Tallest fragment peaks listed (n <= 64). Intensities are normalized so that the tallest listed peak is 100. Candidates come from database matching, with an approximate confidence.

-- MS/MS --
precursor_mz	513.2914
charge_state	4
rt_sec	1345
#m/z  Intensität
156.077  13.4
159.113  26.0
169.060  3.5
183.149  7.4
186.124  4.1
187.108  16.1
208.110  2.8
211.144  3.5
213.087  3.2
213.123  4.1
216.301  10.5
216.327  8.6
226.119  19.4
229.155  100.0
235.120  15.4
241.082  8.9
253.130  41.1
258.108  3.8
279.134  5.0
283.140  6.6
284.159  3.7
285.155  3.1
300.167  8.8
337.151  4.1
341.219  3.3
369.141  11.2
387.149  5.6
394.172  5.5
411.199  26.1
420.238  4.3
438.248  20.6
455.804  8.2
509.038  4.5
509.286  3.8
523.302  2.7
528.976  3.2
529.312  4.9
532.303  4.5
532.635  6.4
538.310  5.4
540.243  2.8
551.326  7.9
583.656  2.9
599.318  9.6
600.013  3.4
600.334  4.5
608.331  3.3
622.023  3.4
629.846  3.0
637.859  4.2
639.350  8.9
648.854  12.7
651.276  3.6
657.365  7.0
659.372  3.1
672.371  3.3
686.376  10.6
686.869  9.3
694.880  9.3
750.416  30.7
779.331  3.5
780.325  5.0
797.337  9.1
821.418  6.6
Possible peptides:
1) SVVPVRRGYWGNKIGKPH | 90%
Intensity explained: 35%
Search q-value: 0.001
Protein match: Small ribosomal subunit protein uS5 (HERILL_LOCUS12971, A0A7R8V1P3)
Residues: 146-163
Species: Hermetia illucens
Ion assignments: 156.077 [y1], 159.113 [a2], 187.108 [b2], 235.120 [y2-H2O], 253.130 [y2], 300.167 [int. GNK], 420.238 [y4-H2O], 438.248 [y4], 509.038 [parent-NH3^4+], 509.286 [parent-NH3^4+ isotope], 538.310 [b14^3+], 551.326 [y5], 600.013 [b16^3+], 622.023 [y16^3+], 686.376 [b12^2+], 750.416 [b13^2+]

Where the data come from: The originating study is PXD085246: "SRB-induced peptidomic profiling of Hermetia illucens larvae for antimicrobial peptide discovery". The origin of the sample is Hermetia illucens. Sample details: material: whole larvae; time: fifth-instar larvae, 24 h after challenge; treatment: untreated control; extract: 8 M urea lysate, ultrafiltration filtrate (peptides). Protease treatment was omitted before the peptides were measured. Instrument: Q Exactive HF-X, HCD.